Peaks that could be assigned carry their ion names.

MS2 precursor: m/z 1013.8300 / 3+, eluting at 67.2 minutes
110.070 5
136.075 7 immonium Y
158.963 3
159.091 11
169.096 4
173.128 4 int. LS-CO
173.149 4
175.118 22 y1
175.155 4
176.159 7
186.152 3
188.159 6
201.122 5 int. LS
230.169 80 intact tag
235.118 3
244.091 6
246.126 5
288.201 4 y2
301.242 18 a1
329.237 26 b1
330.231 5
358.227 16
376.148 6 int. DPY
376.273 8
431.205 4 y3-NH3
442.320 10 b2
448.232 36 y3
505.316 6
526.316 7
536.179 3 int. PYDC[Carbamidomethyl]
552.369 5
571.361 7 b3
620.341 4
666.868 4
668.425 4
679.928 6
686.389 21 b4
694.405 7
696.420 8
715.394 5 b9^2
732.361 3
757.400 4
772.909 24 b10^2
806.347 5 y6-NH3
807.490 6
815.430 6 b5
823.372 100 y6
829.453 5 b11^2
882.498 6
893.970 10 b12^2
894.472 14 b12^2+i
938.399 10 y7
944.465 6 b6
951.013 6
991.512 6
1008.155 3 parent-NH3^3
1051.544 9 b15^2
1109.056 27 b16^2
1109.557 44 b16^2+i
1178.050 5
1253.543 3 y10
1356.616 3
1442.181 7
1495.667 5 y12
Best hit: [TMT6plex]-VLEDEEGAK[TMT6plex]DIELSDDPYDC[Carbamidomethyl]IR 99%
Modifications: a TMT 6/10/11-plex tag on the N-terminus, a TMT 6/10/11-plex tag on K9 and carbamidomethylation on C20; Chemical formula: C124[13C]8H209N29[15N]2O48S; Precursor error: -3.8 ppm; Matched intensity: 74%; Backbone bonds with an ion: 15 of 21; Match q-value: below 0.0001; Protein match: Exosome complex exonuclease RRP42 (Exosc7, Q9D0M0); Protein's organism: Mus musculus

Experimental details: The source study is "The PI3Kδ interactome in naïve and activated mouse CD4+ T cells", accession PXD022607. The sample was prepared from Mus musculus. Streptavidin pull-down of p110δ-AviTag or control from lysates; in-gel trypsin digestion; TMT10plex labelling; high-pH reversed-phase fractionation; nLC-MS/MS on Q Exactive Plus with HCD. The sample: material: CD4+ T cell blasts; extract: streptavidin affinity purification; mixed: p110δ-AviTag vs control pull-down, unstimulated vs TCR-stimulated. The digest was prepared with trypsin. Recorded with HCD fragmentation (instrument: Q Exactive Plus).